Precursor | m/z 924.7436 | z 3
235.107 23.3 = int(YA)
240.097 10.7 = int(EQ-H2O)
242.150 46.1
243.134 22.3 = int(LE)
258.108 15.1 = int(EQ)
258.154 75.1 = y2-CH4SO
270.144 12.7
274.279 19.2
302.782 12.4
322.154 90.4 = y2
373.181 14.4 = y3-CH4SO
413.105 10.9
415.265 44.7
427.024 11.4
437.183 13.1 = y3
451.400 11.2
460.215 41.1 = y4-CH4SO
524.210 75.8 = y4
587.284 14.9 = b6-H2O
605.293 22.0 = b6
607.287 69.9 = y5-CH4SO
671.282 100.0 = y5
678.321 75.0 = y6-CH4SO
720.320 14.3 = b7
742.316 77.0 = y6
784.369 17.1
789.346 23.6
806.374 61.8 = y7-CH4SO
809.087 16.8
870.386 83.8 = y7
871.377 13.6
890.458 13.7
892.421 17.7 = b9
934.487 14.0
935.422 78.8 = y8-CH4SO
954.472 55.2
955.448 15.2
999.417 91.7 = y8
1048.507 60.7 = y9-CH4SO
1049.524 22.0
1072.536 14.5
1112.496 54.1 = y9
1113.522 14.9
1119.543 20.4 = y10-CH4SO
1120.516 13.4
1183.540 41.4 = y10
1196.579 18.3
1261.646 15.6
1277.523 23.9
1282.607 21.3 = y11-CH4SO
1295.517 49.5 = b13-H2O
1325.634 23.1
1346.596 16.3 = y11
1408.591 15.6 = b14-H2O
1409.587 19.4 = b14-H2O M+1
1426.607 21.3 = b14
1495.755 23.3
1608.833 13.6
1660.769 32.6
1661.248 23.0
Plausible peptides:
* GPSYSIDTAC(cam)SSSLYALEQAFSDM(ox)R | near certain
Elemental formula: C117H178N30O44S2 | Precursor error: +1.3 ppm | Explained intensity: 71% | Cleavages seen: 13 of 24 | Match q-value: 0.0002 | Measured neutral mass: 2771.209 Da | Order not fixed by the main ion series: G1-I6, T8-A9, C10-L14, M24-R25

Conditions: The sample was taken from Drosophila melanogaster. Recorded for this sample: material: flight muscle. The proteins were cleaved with trypsin. The fragmentation method was HCD, and the measurements were made on Q Exactive HF.